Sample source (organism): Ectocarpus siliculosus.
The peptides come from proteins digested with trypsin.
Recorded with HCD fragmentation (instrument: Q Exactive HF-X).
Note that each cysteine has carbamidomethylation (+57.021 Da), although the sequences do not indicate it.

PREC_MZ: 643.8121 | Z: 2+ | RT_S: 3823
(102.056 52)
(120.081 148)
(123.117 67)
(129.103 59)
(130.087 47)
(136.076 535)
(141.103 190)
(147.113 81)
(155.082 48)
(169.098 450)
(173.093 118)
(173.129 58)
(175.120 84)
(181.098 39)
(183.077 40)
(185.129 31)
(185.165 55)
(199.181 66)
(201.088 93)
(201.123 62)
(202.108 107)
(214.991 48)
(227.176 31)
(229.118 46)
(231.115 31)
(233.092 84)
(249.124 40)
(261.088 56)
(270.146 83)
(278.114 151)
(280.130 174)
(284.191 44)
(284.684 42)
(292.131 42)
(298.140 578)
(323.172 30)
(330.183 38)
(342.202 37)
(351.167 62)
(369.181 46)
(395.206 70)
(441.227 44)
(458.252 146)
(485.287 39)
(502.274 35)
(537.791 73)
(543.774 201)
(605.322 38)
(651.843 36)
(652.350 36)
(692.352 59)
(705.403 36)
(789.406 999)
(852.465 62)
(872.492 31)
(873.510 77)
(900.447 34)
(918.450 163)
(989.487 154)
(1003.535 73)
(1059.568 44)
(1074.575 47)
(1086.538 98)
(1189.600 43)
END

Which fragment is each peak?
a1 at 102.056 | immonium F at 120.081 | internal AP-CO at 141.103 | internal AP at 169.098 | a2 at 173.093 | y1 at 175.120 | b2-H2O at 183.077 | b2 at 201.088 | a3 at 270.146 | b3-H2O at 280.130 | b3 at 298.140 | b4-H2O at 351.167 | b4 at 369.181 | y6²⁺ at 395.206 | y3-NH3 at 441.227 | y3 at 458.252 | y9²⁺ at 543.774 | y4 at 605.322 | y5 at 692.352 | y6 at 789.406 | y7-H2O at 900.447 | y7 at 918.450 | y8 at 989.487 | y9 at 1086.538

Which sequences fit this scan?
1) EAPAEPSFPWR: near certain, 99%

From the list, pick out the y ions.
y1, y3, y4, y5, y6, y7, y8 and y9.